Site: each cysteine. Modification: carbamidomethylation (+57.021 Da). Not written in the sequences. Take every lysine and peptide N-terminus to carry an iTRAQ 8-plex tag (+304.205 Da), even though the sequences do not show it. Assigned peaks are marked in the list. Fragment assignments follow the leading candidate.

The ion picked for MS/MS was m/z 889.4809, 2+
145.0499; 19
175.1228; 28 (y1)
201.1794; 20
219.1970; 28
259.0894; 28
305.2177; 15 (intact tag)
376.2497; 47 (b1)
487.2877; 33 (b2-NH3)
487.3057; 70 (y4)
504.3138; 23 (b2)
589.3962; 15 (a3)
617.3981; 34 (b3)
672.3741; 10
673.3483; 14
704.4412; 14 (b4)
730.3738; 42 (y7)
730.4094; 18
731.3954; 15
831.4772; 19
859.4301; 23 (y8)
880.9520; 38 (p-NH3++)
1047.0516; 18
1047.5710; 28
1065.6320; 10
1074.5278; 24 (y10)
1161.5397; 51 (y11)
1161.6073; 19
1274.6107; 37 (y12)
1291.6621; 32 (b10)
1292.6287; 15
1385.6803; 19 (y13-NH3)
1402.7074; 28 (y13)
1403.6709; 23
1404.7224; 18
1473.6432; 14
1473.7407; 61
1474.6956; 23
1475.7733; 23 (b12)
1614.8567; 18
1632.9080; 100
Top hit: AQLSQSEGADALQR, 99%
Chemical formula: C66[13C]7H124N23[15N]O27 | Theoretical neutral mass: 1776.9273 Da | Error: +11.2 ppm | Intensity explained: 54% | Bond coverage: 9 of 13 | Order not fixed by the main ion series: Q5-S6, G8-D10, A11-L12

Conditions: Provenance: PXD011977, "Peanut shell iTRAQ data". The origin of the sample is Arachis hypogaea. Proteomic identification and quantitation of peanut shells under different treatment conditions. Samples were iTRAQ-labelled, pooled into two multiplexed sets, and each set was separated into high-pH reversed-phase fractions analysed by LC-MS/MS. Sample conditions: run type: fraction series; material: shell; extract: high-pH reversed-phase peptide fraction; itraq channels: mixed treatment conditions. Proteins were cut into peptides with trypsin. Data were collected on TripleTOF 5600.